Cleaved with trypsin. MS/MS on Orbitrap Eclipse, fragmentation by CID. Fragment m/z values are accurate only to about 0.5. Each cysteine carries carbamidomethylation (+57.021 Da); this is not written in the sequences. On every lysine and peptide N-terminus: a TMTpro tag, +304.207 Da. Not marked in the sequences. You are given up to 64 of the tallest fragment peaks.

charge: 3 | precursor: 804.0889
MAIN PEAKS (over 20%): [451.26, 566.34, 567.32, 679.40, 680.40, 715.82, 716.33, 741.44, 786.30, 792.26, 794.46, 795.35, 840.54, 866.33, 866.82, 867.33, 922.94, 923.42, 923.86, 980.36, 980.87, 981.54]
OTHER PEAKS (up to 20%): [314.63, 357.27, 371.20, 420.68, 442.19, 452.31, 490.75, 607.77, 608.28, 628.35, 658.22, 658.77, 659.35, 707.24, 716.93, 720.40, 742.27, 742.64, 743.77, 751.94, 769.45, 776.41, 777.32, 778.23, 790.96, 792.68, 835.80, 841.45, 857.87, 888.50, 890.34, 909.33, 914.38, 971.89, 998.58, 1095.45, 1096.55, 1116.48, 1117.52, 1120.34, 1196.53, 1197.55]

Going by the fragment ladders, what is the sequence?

The 3+ precursor at m/z 804.0889 corresponds to a neutral mass of 2409.245 Da.

y series, C-terminal residue first, counted from water plus a proton (19.018):
y1 451.26: +432.24 = K(+304.21)
y2 566.34: +115.08 = D
y3 679.40: +113.06 = L/I
y4 794.46: +115.06 = D
y6 1095.45: +300.99 = tentatively D + W, order unknown
y7 1196.53: +101.08 = T
Intact peptide (MH+) less the final y ion: 1213.72 = a gap (residues unknown)

b fragments, read from the N-terminus, starting with one proton (1.007):
b1 442.19: +441.18 = H with the terminal +304.21
b2 628.35: +186.16 = W
b3 741.44: +113.09 = L/I
b4 840.54: +99.10 = V
b6 998.58: +158.04 = tentatively A + S, or G + T, order unknown

The complement of y 1196.53 lies 216.15 from b 998.58: tentatively D + T, or E + S, order unknown

From these steps alone: HWLV<158.04><216.15>T<300.99>DLDK. Mass does not tell L from I, so L stands for either.

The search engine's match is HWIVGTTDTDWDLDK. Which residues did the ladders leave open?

158.04 = GT (calculated 158.069)
216.15 = TD (calculated 216.075)
300.99 = DW (calculated 301.106)
Peptide mass: 2409.246 Da (calculated).

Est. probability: 99%
Fragment assignments:
mz,ion
451.26,y1
566.34,y2
679.40,y3
794.46,y4
1095.45,y6
1196.53,y7
786.30,y11 2+
835.80,y12 2+
442.19,b1
628.35,b2
314.63,b2 2+
741.44,b3
371.20,b3 2+
840.54,b4
420.68,b4 2+
998.58,b6
607.77,b8 2+
658.77,b9 2+
716.33,b10 2+
866.82,b12 2+
923.42,b13 2+
980.87,b14 2+
776.41,y4-H2O
490.75,y5 2+ or b6-H2O 2+
452.31,y1 isotope
567.32,y2 isotope
680.40,y3 isotope
742.27,b3 isotope
841.45,b4 isotope
1197.55,y7 isotope